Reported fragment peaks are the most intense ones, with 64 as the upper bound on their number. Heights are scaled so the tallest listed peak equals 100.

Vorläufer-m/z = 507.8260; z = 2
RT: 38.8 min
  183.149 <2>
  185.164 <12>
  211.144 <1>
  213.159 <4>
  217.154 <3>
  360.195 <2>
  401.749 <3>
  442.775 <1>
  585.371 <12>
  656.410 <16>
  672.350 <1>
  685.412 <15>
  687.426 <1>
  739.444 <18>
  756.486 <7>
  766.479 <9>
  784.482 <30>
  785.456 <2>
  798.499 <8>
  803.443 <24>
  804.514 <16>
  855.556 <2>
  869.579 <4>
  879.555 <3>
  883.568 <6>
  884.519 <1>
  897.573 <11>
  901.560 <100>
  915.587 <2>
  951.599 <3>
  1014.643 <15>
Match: IPGVRFKVV
Reliability: 98%
Matched intensity: 52%
Bond coverage: 4 of 8
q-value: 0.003
Protein match: Small ribosomal subunit protein uS12 (RPS23, P62266)
Measured neutral mass: 1013.637 Da
Order taken from the database: G3-K7
Assigned peaks:
y2 +VV	217.154
y7	804.514
y8 +P	901.560
b2 +IP	211.144
b7	798.499
b8 +V	897.573
y8-NH3++	442.775
b8-H2O	879.555
a2	183.149
p	1014.643
internal-PGVRFK	685.412

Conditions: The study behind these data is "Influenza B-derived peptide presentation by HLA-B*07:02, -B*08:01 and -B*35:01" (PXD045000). The analysed material came from Homo sapiens. Sample conditions: strain: C1R.B*07:02; material: B-lymphoblastoid cells; genotype: transfected with HLA-B*07:02; treatment: uninfected; extract: HLA class I peptides immunopurified with W6/32 antibody; fraction: pool 1. Measurement was carried out with no protease digestion. Measured on Q Exactive.